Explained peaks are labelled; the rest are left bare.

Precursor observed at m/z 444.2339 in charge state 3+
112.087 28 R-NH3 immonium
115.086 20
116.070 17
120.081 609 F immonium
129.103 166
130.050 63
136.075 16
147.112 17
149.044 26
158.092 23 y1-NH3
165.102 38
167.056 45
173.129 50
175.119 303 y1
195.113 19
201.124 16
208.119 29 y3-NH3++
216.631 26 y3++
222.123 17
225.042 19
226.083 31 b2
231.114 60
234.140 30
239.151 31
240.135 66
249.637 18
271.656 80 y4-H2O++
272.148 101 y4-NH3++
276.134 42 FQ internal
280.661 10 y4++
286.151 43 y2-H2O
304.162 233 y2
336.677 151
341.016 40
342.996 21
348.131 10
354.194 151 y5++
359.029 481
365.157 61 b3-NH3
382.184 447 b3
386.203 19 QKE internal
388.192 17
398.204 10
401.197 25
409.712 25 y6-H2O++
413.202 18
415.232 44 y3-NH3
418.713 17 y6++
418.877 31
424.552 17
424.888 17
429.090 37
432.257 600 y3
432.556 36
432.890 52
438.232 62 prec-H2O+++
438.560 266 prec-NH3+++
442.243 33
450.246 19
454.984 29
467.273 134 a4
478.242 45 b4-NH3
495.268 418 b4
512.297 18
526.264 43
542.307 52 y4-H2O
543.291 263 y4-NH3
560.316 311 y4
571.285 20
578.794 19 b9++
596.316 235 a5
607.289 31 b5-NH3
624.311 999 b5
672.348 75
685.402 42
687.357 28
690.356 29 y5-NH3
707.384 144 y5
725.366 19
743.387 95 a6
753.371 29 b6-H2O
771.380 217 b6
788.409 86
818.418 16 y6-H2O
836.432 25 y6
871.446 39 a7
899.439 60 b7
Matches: {"[-17.0265]-QNRLEFQKER": "very high, 99%"}
Monoisotopic mass: 1329.6789 Da
Error: +0.7 ppm
Explained intensity: 75%
Cleavages seen: 8 of 9
Precursor neutral mass: 1329.680 Da
Stretches of unproven order: Q1-N2

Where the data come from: The biological source of the sample is Homo sapiens. The peptides come from proteins digested with trypsin. Fragmentation technique: HCD.